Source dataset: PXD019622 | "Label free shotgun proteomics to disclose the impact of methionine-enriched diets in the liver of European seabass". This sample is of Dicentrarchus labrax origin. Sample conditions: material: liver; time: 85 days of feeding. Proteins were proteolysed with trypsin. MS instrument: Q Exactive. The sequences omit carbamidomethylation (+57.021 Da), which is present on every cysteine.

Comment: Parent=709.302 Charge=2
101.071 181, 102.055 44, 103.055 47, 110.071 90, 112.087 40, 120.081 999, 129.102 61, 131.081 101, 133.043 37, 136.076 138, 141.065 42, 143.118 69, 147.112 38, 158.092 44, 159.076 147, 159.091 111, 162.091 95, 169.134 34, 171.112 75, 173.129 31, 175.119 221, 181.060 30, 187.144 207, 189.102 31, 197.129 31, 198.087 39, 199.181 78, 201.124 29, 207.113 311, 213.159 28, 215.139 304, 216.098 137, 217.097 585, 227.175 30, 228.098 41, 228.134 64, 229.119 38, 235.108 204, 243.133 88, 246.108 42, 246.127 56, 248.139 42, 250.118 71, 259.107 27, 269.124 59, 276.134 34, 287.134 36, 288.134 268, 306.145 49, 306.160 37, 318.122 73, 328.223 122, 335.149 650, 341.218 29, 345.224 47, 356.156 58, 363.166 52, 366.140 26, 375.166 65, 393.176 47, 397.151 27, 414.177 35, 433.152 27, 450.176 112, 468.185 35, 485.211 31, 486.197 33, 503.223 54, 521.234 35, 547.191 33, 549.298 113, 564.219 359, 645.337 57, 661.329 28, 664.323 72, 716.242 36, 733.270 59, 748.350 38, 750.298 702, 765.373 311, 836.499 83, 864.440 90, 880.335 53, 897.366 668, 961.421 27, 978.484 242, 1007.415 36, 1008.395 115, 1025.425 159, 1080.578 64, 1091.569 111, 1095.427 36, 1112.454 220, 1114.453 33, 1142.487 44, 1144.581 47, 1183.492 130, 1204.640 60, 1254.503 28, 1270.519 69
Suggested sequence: FSASQFWNDCR - 99%
Explained intensity: 66%; Bond coverage: 10 of 10; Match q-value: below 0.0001; Order not fixed by the main ion series: none
Identified fragments:
175.12,y1
335.15,y2
450.18,y3
564.22,y4
750.30,y5
897.37,y6
1025.43,y7
1112.45,y8
1183.49,y9
1270.52,y10
235.11,b2
306.15,b3
393.18,b4
521.23,b5
158.09,y1-NH3
318.12,y2-NH3
433.15,y3-NH3
547.19,y4-NH3
733.27,y5-NH3
880.34,y6-NH3
1007.42,y7-H2O
1008.40,y7-NH3
1095.43,y8-NH3
217.10,b2-H2O
288.13,b3-H2O
375.17,b4-H2O
503.22,b5-H2O
207.11,a2
131.08,SA-CO internal
141.07,SA-H2O internal
159.08,SA internal
198.09,SQ-H2O internal
216.10,SQ internal
228.10,SAS-H2O internal
246.11,SAS internal
248.14,QF-CO internal
269.12,ASQ-H2O internal
276.13,QF internal
287.13,ASQ internal
363.17,SQF internal
101.07,immonium Q
112.09,immonium R-NH3
120.08,immonium F
133.04,immonium C(cam)
159.09,immonium W
Probable second peptide in the scan: TLLLNVTDSSSIR (2+, m/z 709.90): b2 215.14, b3 328.22, y5 549.30, y6 664.32, y7 765.37, y8 864.44, y9 978.48, y10 1091.57